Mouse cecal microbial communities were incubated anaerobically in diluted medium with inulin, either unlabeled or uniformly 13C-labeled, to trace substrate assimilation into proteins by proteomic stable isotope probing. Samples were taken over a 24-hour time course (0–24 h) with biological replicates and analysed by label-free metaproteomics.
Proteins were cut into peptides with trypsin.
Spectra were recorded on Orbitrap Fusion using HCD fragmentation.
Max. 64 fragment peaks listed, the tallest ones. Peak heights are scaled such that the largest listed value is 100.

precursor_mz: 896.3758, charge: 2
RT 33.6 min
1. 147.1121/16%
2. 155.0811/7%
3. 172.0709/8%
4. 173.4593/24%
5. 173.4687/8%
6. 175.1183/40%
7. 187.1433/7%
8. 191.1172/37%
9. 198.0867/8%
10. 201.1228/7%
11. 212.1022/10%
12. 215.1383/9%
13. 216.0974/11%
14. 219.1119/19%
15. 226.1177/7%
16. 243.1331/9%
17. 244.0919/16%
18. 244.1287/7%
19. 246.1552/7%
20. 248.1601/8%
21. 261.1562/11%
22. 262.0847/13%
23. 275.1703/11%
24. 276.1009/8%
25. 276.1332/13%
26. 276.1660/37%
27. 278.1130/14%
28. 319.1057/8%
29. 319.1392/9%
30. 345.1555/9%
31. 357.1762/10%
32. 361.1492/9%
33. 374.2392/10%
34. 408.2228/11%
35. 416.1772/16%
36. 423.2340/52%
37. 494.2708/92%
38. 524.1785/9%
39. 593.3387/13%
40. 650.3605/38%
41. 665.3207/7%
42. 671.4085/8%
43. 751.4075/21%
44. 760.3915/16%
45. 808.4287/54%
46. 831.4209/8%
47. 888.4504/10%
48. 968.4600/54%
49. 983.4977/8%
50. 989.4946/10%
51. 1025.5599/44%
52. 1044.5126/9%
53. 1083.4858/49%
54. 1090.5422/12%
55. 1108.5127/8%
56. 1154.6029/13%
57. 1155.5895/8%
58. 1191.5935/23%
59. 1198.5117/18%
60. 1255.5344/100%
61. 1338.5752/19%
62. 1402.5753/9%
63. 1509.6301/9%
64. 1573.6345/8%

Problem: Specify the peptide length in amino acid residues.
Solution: Peptide length = 17 residues.

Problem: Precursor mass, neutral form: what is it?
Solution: In daltons, 1790.737, from (m/z − 1.00728) × 2.

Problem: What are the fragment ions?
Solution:
172.07 int(GN)
175.12 y1
191.12 a2
198.09 int(GTG-H2O)
216.10 int(GTG)
219.11 b2
262.08 int(NM(+15.99))
276.13 b3
276.17 y2
319.11 int(GNM(+15.99))
319.14 int(FGN)
423.23 y3
494.27 y4
593.34 y5
650.36 y6
751.41 y7
808.43 y8
968.46 y9
1083.49 y10
1198.51 y11
1255.53 y12
1338.58 y13-CH4SO
1402.58 y13
1509.63 y15-CH4SO
1573.63 y15

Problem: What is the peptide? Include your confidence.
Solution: AFGNM(+15.99)GDDC(+57.02)GTGVAFTR (0.99)

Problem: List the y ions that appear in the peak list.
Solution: y1, y2, y3, y4, y5, y6, y7, y8, y9, y10, y11, y12, y13 and y15.

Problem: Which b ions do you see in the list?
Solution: b2 and b3.